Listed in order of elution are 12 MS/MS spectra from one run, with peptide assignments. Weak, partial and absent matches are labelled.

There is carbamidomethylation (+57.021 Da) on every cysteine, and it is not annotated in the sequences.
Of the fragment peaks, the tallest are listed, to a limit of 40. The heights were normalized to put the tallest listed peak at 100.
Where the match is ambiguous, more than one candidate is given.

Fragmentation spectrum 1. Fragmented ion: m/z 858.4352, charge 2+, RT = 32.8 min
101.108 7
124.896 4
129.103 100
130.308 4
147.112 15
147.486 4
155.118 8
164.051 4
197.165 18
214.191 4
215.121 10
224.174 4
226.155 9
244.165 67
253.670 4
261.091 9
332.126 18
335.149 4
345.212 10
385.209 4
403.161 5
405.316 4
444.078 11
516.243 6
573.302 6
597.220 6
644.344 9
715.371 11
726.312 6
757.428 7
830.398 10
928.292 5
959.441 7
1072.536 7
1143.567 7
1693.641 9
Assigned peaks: 147.112 (y1+ +K) | 244.165 (y2+ +P) | 345.212 (y3+ +T) | 715.371 (y7+) | 830.398 (y8+ +N(deam)) | 959.441 (y9+ +E) | 1072.536 (y10+ +I) | 1143.567 (y11+ +A) | 573.302 (b5+) | 644.344 (b6+ +A) | 757.428 (b7+ +I) | 129.103 (y1-H2O+) | 226.155 (y2-H2O+) | 224.174 (b2-H2O+) | 101.108 (a1+) | 214.191 (a2+) | 261.091 (ME internal) | 332.126 (MEA internal) | 385.209 (EAAI internal) | 403.161 (MEAA internal)
Best candidate: KIMEAAIEN(deam)GQNATPK
Certainty: firm
Bonds covered: 8 of 15 | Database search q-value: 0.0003 | Neutral mass: 1714.856 Da

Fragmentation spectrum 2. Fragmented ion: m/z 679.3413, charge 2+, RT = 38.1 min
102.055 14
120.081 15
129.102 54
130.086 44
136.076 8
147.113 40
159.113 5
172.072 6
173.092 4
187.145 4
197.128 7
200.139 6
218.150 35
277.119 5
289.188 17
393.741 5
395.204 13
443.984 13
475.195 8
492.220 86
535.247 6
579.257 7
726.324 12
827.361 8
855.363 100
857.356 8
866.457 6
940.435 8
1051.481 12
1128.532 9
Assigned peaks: 147.113 (y1+ +K) | 218.150 (y2+ +A) | 289.188 (y3+ +A) | 866.457 (y8+) | 492.220 (b4+) | 579.257 (b5+ +S) | 726.324 (b6+ +F) | 855.363 (b7+ +E) | 535.247 (b9++ +IT) | 129.102 (y1-H2O+) | 130.086 (y1-NH3+) | 200.139 (y2-H2O+) | 475.195 (b4-NH3+) | 1051.481 (b9-H2O+) | 173.092 (TA internal) | 277.119 (FE internal) | 102.055 (Imm-E) | 120.081 (Imm-F) | 136.076 (Imm-Y)
Best candidate: RGYN(deam)SFEITAAK
Certainty: firm
Bonds covered: 7 of 11 | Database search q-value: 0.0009 | Neutral mass: 1356.668 Da

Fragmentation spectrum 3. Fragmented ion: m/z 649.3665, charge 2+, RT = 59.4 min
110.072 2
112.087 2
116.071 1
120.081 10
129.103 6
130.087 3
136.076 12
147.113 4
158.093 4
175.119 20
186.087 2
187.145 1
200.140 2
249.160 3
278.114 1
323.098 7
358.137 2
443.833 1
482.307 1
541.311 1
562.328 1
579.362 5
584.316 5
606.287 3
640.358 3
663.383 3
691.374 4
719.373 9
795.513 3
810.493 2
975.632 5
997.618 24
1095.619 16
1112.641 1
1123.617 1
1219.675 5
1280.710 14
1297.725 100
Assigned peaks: 175.119 (y1+ +R) | 482.307 (y4+ +PPL) | 579.362 (y5+ +P) | 975.632 (y9+) | 1112.641 (y10+ +D(na)) | 186.087 (b2+ +NA) | 323.098 (b3+ +D(na)) | 606.287 (b6+ +GIL) | 719.373 (b7+ +I) | 1123.617 (b11+) | 562.328 (y5-NH3+) | 1095.619 (y10-NH3+) | 158.093 (a2+) | 691.374 (a7+) | 640.358 (p-H2O++) | 1297.725 (p+) | 112.087 (Imm-R-NH3)
Best candidate: NADGILIPPPLR plus a sodium ion in place of a proton (+21.982 Da), site not determined
Certainty: good
Neutral mass: 1296.718 Da

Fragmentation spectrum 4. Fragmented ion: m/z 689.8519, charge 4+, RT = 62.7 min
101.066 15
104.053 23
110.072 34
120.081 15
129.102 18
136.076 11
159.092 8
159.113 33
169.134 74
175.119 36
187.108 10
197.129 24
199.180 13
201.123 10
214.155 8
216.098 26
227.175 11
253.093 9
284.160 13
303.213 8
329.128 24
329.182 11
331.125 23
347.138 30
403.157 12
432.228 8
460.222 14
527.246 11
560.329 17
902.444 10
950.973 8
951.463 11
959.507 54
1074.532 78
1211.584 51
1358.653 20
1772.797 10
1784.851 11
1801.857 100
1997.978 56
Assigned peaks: 175.119 (y1+ +R) | 303.213 (y2+ +K) | 560.329 (y4+ +AW) | 959.507 (y8+) | 1074.532 (y9+ +N(deam)) | 1211.584 (y10+ +H) | 1358.653 (y11+ +F) | 1801.857 (y15+) | 950.973 (y16++ +V) | 1997.978 (y17+ +P) | 347.138 (b3+ +MSQ) | 460.222 (b4+ +L) | 1784.851 (y15-NH3+) | 329.128 (b3-H2O+) | 432.228 (a4+) | 159.113 (SV-CO internal) | 169.134 (VP-CO internal) | 187.108 (SV internal) | 197.129 (VP internal) | 199.180 (LI-CO internal) | 201.123 (IS internal) | 216.098 (SQ internal) | 227.175 (LI internal) | 253.093 (HN(deam) internal) | 284.160 (SVP internal) | 329.182 (SQL internal) | 331.125 (SNE internal) | 527.246 (PVSNE internal) | 104.053 (Imm-M) | 110.072 (Imm-H) | 120.081 (Imm-F) | 159.092 (Imm-W)
Best candidate: MSQLISVPVSNELFHN(deam)GNVEAWKR
Certainty: firm
Bonds covered: 12 of 23 | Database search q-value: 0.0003 | Neutral mass: 2755.378 Da

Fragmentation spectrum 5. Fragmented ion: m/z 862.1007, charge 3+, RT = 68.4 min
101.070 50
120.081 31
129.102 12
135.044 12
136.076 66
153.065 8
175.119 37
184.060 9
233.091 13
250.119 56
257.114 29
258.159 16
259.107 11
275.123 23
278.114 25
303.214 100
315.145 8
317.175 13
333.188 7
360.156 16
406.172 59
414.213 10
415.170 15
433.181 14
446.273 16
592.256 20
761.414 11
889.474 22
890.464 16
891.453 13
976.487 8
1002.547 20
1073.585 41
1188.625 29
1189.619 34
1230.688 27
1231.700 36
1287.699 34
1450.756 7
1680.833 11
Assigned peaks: 175.119 (y1+ +R) | 303.214 (y2+ +K) | 761.414 (y6+) | 889.474 (y7+ +Q) | 1002.547 (y8+ +I) | 1073.585 (y9+ +A) | 1188.625 (y10+ +D) | 1287.699 (y11+ +V) | 1450.756 (y12+ +Y) | 278.114 (b2+ +NY) | 406.172 (b3+ +Q) | 592.256 (b4+ +W) | 250.119 (a2+) | 315.145 (QW internal) | 414.213 (QWV internal) | 101.070 (Imm-Q) | 136.076 (Imm-Y) | 1189.619 (y10+ M+1)
Best candidate: NYQWVIGTGNYVDAIQTEIDKR picked at isotope +1
Certainty: firm
Bonds covered: 12 of 21 | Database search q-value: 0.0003 | Neutral mass: 2583.280 Da (M+1 peak)

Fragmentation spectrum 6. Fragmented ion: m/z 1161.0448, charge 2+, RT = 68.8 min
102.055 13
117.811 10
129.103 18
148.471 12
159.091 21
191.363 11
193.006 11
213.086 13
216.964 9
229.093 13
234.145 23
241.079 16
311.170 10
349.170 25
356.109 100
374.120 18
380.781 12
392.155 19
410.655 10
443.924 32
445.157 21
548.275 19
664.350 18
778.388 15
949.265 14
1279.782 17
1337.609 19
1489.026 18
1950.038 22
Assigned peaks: 234.145 (y2+ +SK) | 349.170 (y3+ +D) | 664.350 (y6+ +TTI) | 778.388 (y7+ +N) | 374.120 (b3+ +EED) | 445.157 (b4+ +A) | 129.103 (y1-H2O+) | 241.079 (b2-H2O+) | 356.109 (b3-H2O+) | 102.055 (a1+) | 159.091 (Imm-W)
Best candidate: EEDAIGATVVQDWENTTIDSK
Certainty: good
Bonds covered: 6 of 20 | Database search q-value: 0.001 | Neutral mass: 2320.075 Da | Specificity: one end was not made by the enzyme

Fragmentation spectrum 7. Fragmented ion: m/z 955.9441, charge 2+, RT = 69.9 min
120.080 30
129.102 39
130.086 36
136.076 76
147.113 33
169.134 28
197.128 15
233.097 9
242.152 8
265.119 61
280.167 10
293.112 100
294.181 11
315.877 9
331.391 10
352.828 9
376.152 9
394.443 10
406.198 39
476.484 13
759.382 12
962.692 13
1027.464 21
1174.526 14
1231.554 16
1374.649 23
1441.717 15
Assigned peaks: 147.113 (y1+ +K) | 294.181 (y2+ +F) | 1027.464 (y8+) | 1174.526 (y9+ +F) | 1374.649 (y11+ +TV) | 293.112 (b2+ +YE) | 406.198 (b3+ +L) | 1231.554 (b10+) | 129.102 (y1-H2O+) | 130.086 (y1-NH3+) | 265.119 (a2+) | 169.134 (PV-CO internal) | 197.128 (PV internal) | 233.097 (MT internal) | 120.080 (Imm-F) | 136.076 (Imm-Y)
Best candidate: YELMTVFPVEEEQFK + a sodium ion in place of a proton (+21.982 Da) (site open)
Certainty: good
Neutral mass: 1909.874 Da

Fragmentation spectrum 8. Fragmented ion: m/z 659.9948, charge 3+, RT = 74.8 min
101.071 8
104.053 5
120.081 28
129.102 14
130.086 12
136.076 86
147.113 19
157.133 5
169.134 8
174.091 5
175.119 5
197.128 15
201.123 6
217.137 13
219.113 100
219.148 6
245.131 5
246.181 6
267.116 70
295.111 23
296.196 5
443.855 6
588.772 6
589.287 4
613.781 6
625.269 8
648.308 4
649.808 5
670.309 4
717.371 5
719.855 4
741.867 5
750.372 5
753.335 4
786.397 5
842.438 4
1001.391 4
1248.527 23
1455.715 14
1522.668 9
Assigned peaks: 147.113 (y1+ +K) | 246.181 (y2+ +V) | 750.372 (y14++) | 842.438 (y16++ +IA) | 295.111 (b2+ +YM) | 1248.527 (b11+) | 129.102 (y1-H2O+) | 130.086 (y1-NH3+) | 741.867 (y14-NH3++) | 267.116 (a2+) | 217.137 (MI-CO internal) | 245.131 (MI internal) | 101.071 (Imm-Q) | 104.053 (Imm-M) | 120.081 (Imm-F) | 136.076 (Imm-Y)
Best candidate: YMIAPSFTALDAVSQVVK, carrying a calcium ion in place of two protons (+37.947 Da) at an undetermined site
Certainty: tentative
Neutral mass: 1976.963 Da

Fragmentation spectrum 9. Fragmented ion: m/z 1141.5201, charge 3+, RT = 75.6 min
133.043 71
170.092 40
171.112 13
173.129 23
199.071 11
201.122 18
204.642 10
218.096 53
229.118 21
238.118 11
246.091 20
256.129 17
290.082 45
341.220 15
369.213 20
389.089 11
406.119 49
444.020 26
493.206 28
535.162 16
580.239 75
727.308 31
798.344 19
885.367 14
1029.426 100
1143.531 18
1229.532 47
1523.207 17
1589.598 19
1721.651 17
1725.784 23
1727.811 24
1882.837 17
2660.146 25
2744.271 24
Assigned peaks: 493.206 (y4+) | 580.239 (y5+ +S) | 727.308 (y6+ +F) | 798.344 (y7+ +A) | 885.367 (y8+ +S) | 1029.426 (y10+ +GS) | 1229.532 (y12+ +SI) | 246.091 (b2+ +NM) | 406.119 (b3+ +C) | 535.162 (b4+ +E) | 389.089 (b3-NH3+) | 218.096 (a2+) | 171.112 (GL internal) | 173.129 (TV-CO internal) | 201.122 (TV internal) | 229.118 (DL internal) | 290.082 (CE internal) | 133.043 (Imm-C(cam))
Best candidate: NMCEICTDLTTVELP(ox)TGLQSIGSSAFSGCEK picked at isotope +1
Certainty: good
Bonds covered: 10 of 30 | Neutral mass: 3421.538 Da (M+1 peak)

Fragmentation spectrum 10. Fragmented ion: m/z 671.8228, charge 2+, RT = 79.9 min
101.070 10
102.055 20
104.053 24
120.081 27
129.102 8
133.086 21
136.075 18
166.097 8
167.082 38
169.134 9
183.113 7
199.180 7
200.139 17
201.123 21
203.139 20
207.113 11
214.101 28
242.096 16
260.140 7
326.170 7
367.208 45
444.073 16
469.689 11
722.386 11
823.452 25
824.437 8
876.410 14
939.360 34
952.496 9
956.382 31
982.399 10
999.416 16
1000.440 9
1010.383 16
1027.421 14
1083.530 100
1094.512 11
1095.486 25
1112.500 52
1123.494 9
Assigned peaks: 203.139 (y2+ +IA) | 823.452 (y8+) | 952.496 (y9+ +E) | 1083.530 (y10+ +M) | 956.382 (b8+) | 1027.421 (b9+ +A) | 242.096 (b2-H2O+) | 939.360 (b8-NH3+) | 101.070 (a1+) | 102.055 (Imm-E) | 104.053 (Imm-M)
Best candidate: QMMETALEAIIA, carrying a sodium ion in place of a proton (+21.982 Da) at an undetermined site
Certainty: good
Neutral mass: 1341.631 Da

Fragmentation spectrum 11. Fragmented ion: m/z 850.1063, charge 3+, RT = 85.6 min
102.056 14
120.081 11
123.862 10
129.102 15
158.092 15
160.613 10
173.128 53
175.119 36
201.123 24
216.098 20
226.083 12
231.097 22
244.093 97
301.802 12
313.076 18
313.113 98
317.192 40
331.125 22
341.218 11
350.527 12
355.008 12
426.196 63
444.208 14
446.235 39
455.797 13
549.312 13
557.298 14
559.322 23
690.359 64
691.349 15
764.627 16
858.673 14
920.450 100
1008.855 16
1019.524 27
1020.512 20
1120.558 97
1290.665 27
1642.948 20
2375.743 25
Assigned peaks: 175.119 (y1+ +R) | 317.192 (y3+ +AA) | 446.235 (y4+ +E) | 559.322 (y5+ +L) | 690.359 (y6+ +M) | 920.450 (y8+ +TE) | 1019.524 (y9+ +V) | 1120.558 (y10+ +T) | 1290.665 (y12+ +GI) | 244.093 (b2+ +NE) | 331.125 (b3+ +S) | 444.208 (b4+ +L) | 158.092 (y1-NH3+) | 226.083 (b2-H2O+) | 313.113 (b3-H2O+) | 426.196 (b4-H2O+) | 216.098 (a2+) | 173.128 (SL-CO internal) | 201.123 (SL internal) | 231.097 (ET internal) | 102.056 (Imm-E)
Best candidate: NESLIVNLGSETGITVTEMLEAAR picked at isotope +1
Certainty: firm
Bonds covered: 12 of 23 | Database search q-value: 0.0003 | Neutral mass: 2547.297 Da (M+1 peak)

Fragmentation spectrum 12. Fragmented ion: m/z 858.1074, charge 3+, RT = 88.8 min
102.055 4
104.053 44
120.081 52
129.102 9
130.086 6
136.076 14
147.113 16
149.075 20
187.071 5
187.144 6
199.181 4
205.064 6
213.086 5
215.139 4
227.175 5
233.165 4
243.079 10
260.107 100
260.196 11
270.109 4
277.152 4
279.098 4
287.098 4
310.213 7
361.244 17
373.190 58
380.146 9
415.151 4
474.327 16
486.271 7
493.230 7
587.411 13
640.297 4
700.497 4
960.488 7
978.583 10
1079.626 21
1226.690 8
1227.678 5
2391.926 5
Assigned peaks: 147.113 (y1+ +K) | 260.196 (y2+ +L) | 361.244 (y3+ +T) | 474.327 (y4+ +L) | 587.411 (y5+ +L) | 700.497 (y6+ +I) | 978.583 (y8+ +DY) | 1079.626 (y9+ +T) | 1226.690 (y10+ +F) | 260.107 (b2+ +MQ) | 373.190 (b3+ +L) | 486.271 (b4+ +I) | 129.102 (y1-H2O+) | 130.086 (y1-NH3+) | 243.079 (b2-NH3+) | 187.071 (GE internal) | 187.144 (LT-CO internal) | 199.181 (LI-CO internal) | 205.064 (M(ox)G internal) | 215.139 (LT internal) | 227.175 (LI internal) | 277.152 (YI internal) | 279.098 (DY internal) | 287.098 (N(deam)GN internal) | 380.146 (TDY internal) | 493.230 (TDYI internal) | 102.055 (Imm-E) | 104.053 (Imm-M) | 120.081 (Imm-F) | 136.076 (Imm-Y)
Best candidate: MQLIN(deam)GNQM(ox)GELFTDYILLTLK
Certainty: fair
Other contenders: MQLINGN(deam)QM(ox)GELFTDYILLTLK - speculative
Neutral mass: 2571.300 Da

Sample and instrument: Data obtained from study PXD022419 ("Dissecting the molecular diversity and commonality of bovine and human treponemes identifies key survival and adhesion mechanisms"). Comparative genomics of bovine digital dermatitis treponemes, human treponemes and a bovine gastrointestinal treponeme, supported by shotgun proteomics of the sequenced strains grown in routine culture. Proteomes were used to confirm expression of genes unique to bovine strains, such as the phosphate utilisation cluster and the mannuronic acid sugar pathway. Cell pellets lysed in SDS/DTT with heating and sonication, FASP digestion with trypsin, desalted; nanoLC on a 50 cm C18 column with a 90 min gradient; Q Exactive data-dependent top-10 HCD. Recorded for this sample: material: cell pellet. The enzyme used for digestion was trypsin. Instrument | Q Exactive.